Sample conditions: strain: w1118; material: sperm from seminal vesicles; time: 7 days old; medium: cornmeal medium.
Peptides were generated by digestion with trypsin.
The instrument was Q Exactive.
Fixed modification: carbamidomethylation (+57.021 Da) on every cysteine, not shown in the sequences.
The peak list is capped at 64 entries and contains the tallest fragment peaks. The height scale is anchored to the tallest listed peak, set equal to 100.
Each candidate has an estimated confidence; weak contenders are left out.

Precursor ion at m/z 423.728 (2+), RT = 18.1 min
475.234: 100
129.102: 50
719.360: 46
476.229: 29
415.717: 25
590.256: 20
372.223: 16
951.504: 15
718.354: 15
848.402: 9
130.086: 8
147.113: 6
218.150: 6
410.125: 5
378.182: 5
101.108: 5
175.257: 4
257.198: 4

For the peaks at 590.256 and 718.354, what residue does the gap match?
The gap comes to 128.098. The residue that fits is lysine (K), residue mass 128.095.

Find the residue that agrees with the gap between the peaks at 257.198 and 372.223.
Between the peaks lies a gap of 115.025, matching aspartate (D), for which the residue mass is 115.027.

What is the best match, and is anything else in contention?
KKDPCAK, very high, 99%

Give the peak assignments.
* 101.108 = a1
* 129.102 = y1-H2O
* 130.086 = y1-NH3
* 147.113 = y1
* 218.150 = y2
* 257.198 = b2
* 372.223 = b3
* 378.182 = y3
* 475.234 = y4
* 590.256 = y5
* 718.354 = y6

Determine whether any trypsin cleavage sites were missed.
2, namely after K1 and K2.

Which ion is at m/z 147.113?
m/z 147.113 corresponds to y1, i.e. the last residue (K), charge 1+.

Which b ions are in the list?
b2 and b3.

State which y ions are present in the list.
y1, y2, y3, y4, y5 and y6.